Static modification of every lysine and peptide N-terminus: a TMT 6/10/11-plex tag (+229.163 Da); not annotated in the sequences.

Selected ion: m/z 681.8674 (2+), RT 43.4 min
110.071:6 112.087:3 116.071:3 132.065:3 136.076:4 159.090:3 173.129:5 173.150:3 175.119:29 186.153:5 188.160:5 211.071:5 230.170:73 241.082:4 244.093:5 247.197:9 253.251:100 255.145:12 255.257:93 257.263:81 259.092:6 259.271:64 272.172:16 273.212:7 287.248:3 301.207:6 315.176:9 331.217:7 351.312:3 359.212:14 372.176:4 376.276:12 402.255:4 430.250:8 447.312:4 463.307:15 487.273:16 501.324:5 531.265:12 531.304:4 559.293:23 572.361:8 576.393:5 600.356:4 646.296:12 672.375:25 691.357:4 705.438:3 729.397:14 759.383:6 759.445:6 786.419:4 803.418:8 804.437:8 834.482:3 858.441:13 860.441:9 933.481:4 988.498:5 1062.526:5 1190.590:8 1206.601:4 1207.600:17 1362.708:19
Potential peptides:
- AEEIMGQSIR (prob. 99%)
PTMs: only the fixed ones
Calculated monoisotopic mass: 1361.7176 Da
Mass error: +1.9 ppm
Intensity explained: 25%
Backbone bonds with an ion: 8 of 9
Protein match: Probable voltage-gated potassium channel subunit beta (KIW84_061311, A0A9D4W4P0)
Position in protein: 59-68
Neutral mass: 1361.720 Da
Assignments: 112.087 immonium R-NH3; 175.119 y1; 230.170 cleaved tag; 273.212 a1; 301.207 b1; 402.255 a2; 430.250 b2; 559.293 b3; 672.375 b4; 691.357 y6; 803.418 b5; 804.437 y7; 860.441 b6; 933.481 y8; 988.498 b7; 1062.526 y9
Apparently also in the isolation window: GQIEELSK (2+), giving 376.276 y1; 463.307 y2; 576.393 y3; 705.438 y4; 786.419 b5; 834.482 y5

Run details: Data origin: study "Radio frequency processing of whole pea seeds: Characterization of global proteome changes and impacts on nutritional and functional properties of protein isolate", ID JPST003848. Sample organism: Lathyrus oleraceus subsp. oleraceus. Conditions of this sample: material: seed protein isolate. Protease for the digest: trypsin. Mass spectrometer: Q Exactive.